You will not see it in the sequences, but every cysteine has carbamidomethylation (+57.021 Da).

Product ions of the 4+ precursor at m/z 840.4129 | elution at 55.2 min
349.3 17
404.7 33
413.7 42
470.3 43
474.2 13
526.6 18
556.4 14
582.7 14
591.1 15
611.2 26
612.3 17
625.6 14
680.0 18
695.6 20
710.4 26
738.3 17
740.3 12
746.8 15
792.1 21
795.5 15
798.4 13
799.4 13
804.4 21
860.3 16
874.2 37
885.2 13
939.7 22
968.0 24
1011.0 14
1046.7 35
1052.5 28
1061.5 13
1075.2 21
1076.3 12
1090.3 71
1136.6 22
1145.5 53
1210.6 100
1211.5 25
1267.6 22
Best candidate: RLFGHSQLLQSDDDVGDHQPFANAHDVLAR
Certainty: confident
Calculated monoisotopic mass: 3357.6239 Da
Error: -0.4 ppm
Share of listed intensity explained: 60%
Protein's organism: Mus musculus
Observed mass: 3357.622 Da
Assignments: 1210.6 -> y11, 1090.3 -> y20²⁺, 470.3 -> b8²⁺, 413.7 -> b7²⁺, 874.2 -> y16²⁺, 1046.7 -> y19²⁺, 1052.5 -> b9, 710.4 -> y6, 611.2 -> b5, 1211.5 -> y11+i, 968.0 -> b26³⁺, 1267.6 -> b11, 1075.2 -> b19²⁺, 738.3 -> y13²⁺, 860.3 -> b23³⁺, 591.1 -> b10²⁺, 1011.0 -> b18²⁺, 474.2 -> b4, 885.2 -> b16²⁺

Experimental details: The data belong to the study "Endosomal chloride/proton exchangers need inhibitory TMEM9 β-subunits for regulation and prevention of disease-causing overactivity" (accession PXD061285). Source species: Mus musculus. Digestion of the proteins employed trypsin. Acquired on LTQ Orbitrap Elite with CID. Expect fragment mass errors of up to 0.5 m/z.